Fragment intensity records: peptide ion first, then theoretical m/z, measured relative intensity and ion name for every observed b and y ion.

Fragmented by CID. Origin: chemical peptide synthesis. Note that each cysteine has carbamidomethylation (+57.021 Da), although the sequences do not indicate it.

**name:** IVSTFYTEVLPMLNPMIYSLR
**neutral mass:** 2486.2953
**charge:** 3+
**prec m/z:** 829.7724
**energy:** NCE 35
m/z;Abundance;Annotation
288.203;2;y2
300.192;2;b3
326.195;1;y5++
375.235;6;y3
401.239;2;b4
440.241;19;y7++
497.263;9;y8++
538.298;19;y4
548.308;3;b5
553.805;4;y9++
619.325;3;y10++
651.382;13;y5
667.852;100;y11++
711.371;3;b6
724.394;20;y12++
773.928;9;y13++
782.423;11;y6
812.419;98;b7
838.449;1;y14++
879.476;79;y7
941.461;3;b8
970.505;9;y16++
993.519;33;y8
1040.530;11;b9
1044.039;3;y17++
1106.603;9;y9
1138.079;5;y19++
1153.614;16;b10
1187.613;1;y20++
1237.643;2;y10
1250.667;1;b11
1334.696;17;y11
1381.707;3;b12
1494.791;2;b13
1546.848;1;y13
1608.834;3;b14

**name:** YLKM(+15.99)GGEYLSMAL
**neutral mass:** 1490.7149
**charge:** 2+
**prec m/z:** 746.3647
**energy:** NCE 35
m/z;Abundance;Annotation
277.155;13;b2
334.180;11;y3
398.189;1;b7++
405.250;7;b3
421.212;18;y4
479.721;3;b8++
534.296;17;y5
536.263;9;b9++
552.285;9;b4
579.779;30;b10++
608.291;18;y11++
609.307;8;b5
645.299;39;b11++
664.833;9;y12++
680.817;100;b12++
697.359;26;y6
795.371;60;b7
826.401;4;y7
883.423;7;y8
940.444;8;y9
958.434;40;b8
1071.518;98;b9
1087.480;21;y10
1158.550;47;b10
1215.575;50;y11
1289.590;23;b11
1328.659;2;y12
1360.628;4;b12

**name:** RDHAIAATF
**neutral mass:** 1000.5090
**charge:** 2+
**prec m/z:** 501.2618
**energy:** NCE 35
m/z;Abundance;Annotation
166.086;7;y1
240.619;1;b4++
267.134;28;y2
272.135;2;b2
297.161;7;b5++
332.680;29;b6++
338.171;4;y3
365.698;1;y7++
368.198;48;b7++
418.722;100;b8++
423.211;1;y8++
480.231;8;b4
522.292;2;y5
593.315;40;b5
593.329;40;y6
664.353;20;b6
730.388;1;y7
735.390;45;b7
836.437;11;b8
845.415;1;y8

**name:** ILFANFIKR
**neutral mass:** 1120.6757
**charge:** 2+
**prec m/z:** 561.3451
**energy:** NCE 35
m/z;Abundance;Annotation
175.119;5;y1
227.175;16;b2
282.187;1;y4++
303.214;5;y2
339.208;4;y5++
374.244;8;b3
416.298;8;y3
445.281;3;b4
448.261;100;y7++
474.289;1;b8++
504.803;53;y8++
563.366;1;y4
677.409;26;y5
706.392;4;b6
748.446;34;y6
819.476;3;b7
895.515;85;y7
947.571;2;b8
1008.599;3;y8

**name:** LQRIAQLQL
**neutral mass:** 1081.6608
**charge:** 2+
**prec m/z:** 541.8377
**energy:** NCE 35
m/z;Abundance;Annotation
242.150;29;b2
256.171;1;b4++
260.160;13;y2
291.690;1;b5++
355.719;9;b6++
373.245;13;y3
398.251;25;b3
412.261;20;b7++
421.266;4;y7++
476.290;100;b8++
485.296;8;y8++
501.303;14;y4
511.335;16;b4
572.340;4;y5
582.372;26;b5
685.424;9;y6
710.431;38;b6
823.515;44;b7
841.525;8;y7
951.573;3;b8
969.584;1;y8

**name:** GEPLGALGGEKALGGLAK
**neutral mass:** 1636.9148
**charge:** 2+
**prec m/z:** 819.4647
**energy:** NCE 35
m/z;Abundance;Annotation
284.124;1;b3
331.234;1;y3
388.255;2;y4
397.208;1;b4
445.277;5;y5
454.230;1;b5
472.282;1;y10++
500.793;1;y11++
505.269;1;b11++
525.267;5;b6
557.335;1;y12++
558.361;4;y6
597.330;1;b13++
621.364;5;y14++
625.841;1;b14++
629.398;4;y7
638.351;9;b7
654.351;1;b15++
695.372;4;b8
710.893;1;b16++
726.433;100;y16++
746.412;2;b17++
752.394;1;b9
757.493;5;y8
790.954;1;y17++
881.436;3;b10
886.536;2;y9
943.557;8;y10
1000.579;29;y11
1009.531;1;b11
1080.568;2;b12
1113.663;13;y12
1184.700;4;y13
1193.652;3;b13
1241.721;9;y14
1250.674;1;b14
1307.695;1;b15
1354.805;1;y15
1420.779;2;b16
1451.858;1;y16
1491.817;2;b17

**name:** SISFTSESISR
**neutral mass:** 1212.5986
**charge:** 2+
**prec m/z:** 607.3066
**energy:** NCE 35
m/z;Abundance;Annotation
175.119;1;y1
201.123;12;b2
262.151;5;y2
288.155;8;b3
296.158;1;y5++
375.235;3;y3
390.198;3;y7++
435.224;7;b4
462.267;9;y4
463.733;2;y8++
507.249;16;y9++
536.271;6;b5
563.791;2;y10++
591.310;8;y5
623.304;1;b6
678.342;29;y6
752.346;2;b7
779.389;100;y7
839.378;1;b8
926.458;19;y8
952.462;2;b9
1013.490;71;y9
1039.494;1;b10
1126.574;1;y10

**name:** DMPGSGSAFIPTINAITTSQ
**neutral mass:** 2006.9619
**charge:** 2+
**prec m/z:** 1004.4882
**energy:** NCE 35
m/z;Abundance;Annotation
335.156;1;y3
344.127;1;b3
401.149;1;b4
436.204;4;y4
488.181;1;b5
545.202;1;b6
549.288;1;y5
620.325;2;y6
632.234;1;b7
703.272;3;b8
734.368;7;y7
847.452;4;y8
850.340;11;b9
948.500;11;y9
963.424;94;b10
1045.552;100;y10
1060.477;2;b11
1158.636;18;y11
1161.525;4;b12
1274.609;11;b13
1305.705;5;y12
1376.742;2;y13
1388.651;3;b14
1459.689;1;b15
1463.774;2;y14
1520.796;1;y15
1572.773;7;b16
1607.828;1;y16
1664.849;1;y17
1673.820;3;b17
1761.902;1;y18
1774.868;4;b18
1861.900;2;b19

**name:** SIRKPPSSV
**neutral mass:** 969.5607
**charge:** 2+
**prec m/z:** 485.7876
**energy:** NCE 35
m/z;Abundance;Annotation
201.123;17;b2
205.118;11;y2
243.163;1;b4++
291.690;23;b5++
292.150;23;y3
307.679;1;y6++
340.216;33;b6++
357.224;69;b3
383.732;100;b7++
385.730;15;y7++
389.203;47;y4
427.248;81;b8++
442.272;9;y8++
485.319;1;b4
486.256;2;y5
582.372;29;b5
614.351;31;y6
679.425;17;b6
766.457;8;b7
770.452;22;y7
853.489;4;b8
883.536;1;y8

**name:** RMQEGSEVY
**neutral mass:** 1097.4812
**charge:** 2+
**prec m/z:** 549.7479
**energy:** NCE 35
m/z;Abundance;Annotation
182.081;31;y1
273.129;1;b4++
281.150;12;y2
288.149;1;b2
301.639;1;b5++
345.155;1;b6++
409.677;19;b7++
410.192;19;y3
416.207;7;b3
459.211;91;b8++
497.224;1;y4
545.250;1;b4
602.271;2;b5
683.288;4;y6
689.304;8;b6
811.347;1;y7
818.346;58;b7
917.415;100;b8

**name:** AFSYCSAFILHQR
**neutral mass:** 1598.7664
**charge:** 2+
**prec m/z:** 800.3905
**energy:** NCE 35
m/z;Abundance;Annotation
303.178;21;y2
306.145;6;b3
407.240;2;y6++
440.236;60;y3
442.759;1;y7++
469.208;3;b4
486.275;4;y8++
553.320;100;y4
566.290;18;y9++
629.239;5;b5
647.822;36;y10++
649.305;3;b11++
666.405;55;y5
691.338;85;y11++
713.335;1;b12++
716.271;4;b6
764.872;18;y12++
787.308;5;b7
813.473;65;y6
884.510;38;y7
934.376;9;b8
971.542;75;y8
1047.460;13;b9
1131.573;60;y9
1160.544;11;b10
1294.636;13;y10
1297.603;28;b11
1381.668;13;y11
1425.662;11;b12
1528.737;1;y12

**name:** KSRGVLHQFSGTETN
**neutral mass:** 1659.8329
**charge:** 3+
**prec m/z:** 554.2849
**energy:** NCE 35
m/z;Abundance;Annotation
215.132;1;b4++
216.134;1;b2
234.108;10;y2
264.666;1;b5++
321.208;1;b6++
363.151;1;y3
372.235;1;b3
389.738;7;b7++
429.257;1;b4
453.767;6;b8++
464.199;1;y4
510.723;29;y9++
521.220;1;y5
567.265;1;y10++
570.817;4;b10++
599.328;4;b11++
608.252;1;y6
616.799;1;y11++
641.409;7;b6
645.310;1;y12++
649.852;17;b12++
714.373;100;b13++
723.360;1;y13++
764.897;85;b14++
778.468;1;b7
883.379;1;y8
906.527;1;b8
1020.438;1;y9
1053.595;1;b9
1133.522;1;y10
1140.627;1;b10
1197.649;1;b11

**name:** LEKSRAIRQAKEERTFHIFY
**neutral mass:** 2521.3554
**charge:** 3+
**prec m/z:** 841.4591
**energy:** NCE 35
m/z;Abundance;Annotation
243.134;2;b2
290.150;1;y4++
307.685;1;b5++
329.150;8;y2
343.203;1;b6++
371.229;2;b3
399.745;1;b7++
414.208;1;y6++
442.234;5;y3
458.261;4;b4
477.796;22;b8++
492.259;1;y7++
541.825;8;b9++
577.344;11;b10++
579.293;13;y4
614.362;12;b5
621.301;3;y9++
641.391;68;b11++
685.349;68;y10++
685.399;68;b6
705.912;47;b12++
720.867;34;y11++
726.361;100;y5
770.434;59;b13++
798.483;19;b7
827.409;40;y6
848.484;3;b14++
862.947;7;y13++
899.008;5;b15++
919.489;9;y14++
954.584;7;b8
955.008;48;y15++
972.542;13;b16++
983.510;33;y7
1033.058;92;y16++
1041.072;28;b17++
1076.574;15;y17++
1082.643;6;b9
1097.614;10;b18++
1112.552;51;y8
1140.622;25;y18++
1153.680;14;b10
1205.143;3;y19++
1241.595;11;y9
1281.775;2;b11
1369.690;7;y10
1410.818;1;b12
1440.727;5;y11
1539.860;1;b13
1568.786;7;y12

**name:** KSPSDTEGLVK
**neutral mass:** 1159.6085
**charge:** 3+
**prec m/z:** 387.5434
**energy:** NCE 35
m/z;Abundance;Annotation
147.113;19;y1
157.097;9;b3++
180.136;1;y3++
200.613;3;b4++
208.647;6;y4++
216.134;5;b2
246.181;17;y2
258.127;15;b5++
273.168;7;y5++
308.650;34;b6++
313.187;3;b3
323.692;25;y6++
359.265;22;y3
373.172;79;b7++
400.219;7;b4
401.682;6;b8++
416.287;100;y4
424.722;3;y8++
458.225;18;b9++
473.248;5;y9++
507.759;79;b10++
515.246;29;b5
516.764;17;y10++
545.329;33;y5
616.294;6;b6
646.377;9;y6
745.336;1;b7
761.404;1;y7
802.358;1;b8
915.442;1;b9
1014.510;1;b10
1032.521;1;y10